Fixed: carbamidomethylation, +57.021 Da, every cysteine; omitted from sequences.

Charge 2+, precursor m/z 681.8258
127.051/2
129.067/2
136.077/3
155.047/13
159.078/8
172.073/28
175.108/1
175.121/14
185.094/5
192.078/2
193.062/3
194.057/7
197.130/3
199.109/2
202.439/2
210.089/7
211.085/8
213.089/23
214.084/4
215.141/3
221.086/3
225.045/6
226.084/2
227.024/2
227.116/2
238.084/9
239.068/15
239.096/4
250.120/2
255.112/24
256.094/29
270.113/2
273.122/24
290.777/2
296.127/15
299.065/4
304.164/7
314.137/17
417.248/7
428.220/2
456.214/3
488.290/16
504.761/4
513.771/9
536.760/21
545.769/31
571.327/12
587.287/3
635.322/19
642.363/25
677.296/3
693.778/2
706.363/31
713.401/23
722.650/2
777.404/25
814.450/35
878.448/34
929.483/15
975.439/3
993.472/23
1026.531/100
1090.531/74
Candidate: NGTPDTAAM[Oxidation]ALER 99%
Modifications: oxidation on M9; Formula: C54H91N17O22S; Theoretical neutral mass: 1361.6245 Da; Error: +9.2 ppm; Share of listed intensity explained: 86%; Bonds covered: 11 of 12; Taxon: Homo sapiens
Fragment annotation: {"b2-NH3": 155.047, "internal GT": 159.078, "b2": 172.073, "y1": 175.121, "internal PD-CO": 185.094, "internal TP": 199.109, "internal PD": 213.089, "b3-H2O": 255.112, "b3-NH3": 256.094, "b3": 273.122, "internal TPD-H2O": 296.127, "y2": 304.164, "internal TPD": 314.137, "y3": 417.248, "internal PDTAA": 456.214, "y4": 488.290, "y10-CH4SO^2": 513.771, "y10-H2O^2": 536.760, "y10^2": 545.769, "y5-CH4SO": 571.327, "y11-H2O^2": 587.287, "y5": 635.322, "y6-CH4SO": 642.363, "y6": 706.363, "y7-CH4SO": 713.401, "y7": 777.404, "y8-CH4SO": 814.450, "y8": 878.448, "y9-CH4SO": 929.483, "y9": 993.472, "y10-CH4SO": 1026.531, "y10": 1090.531}

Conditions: Source organism: Homo sapiens. Method used for fragmentation: HCD.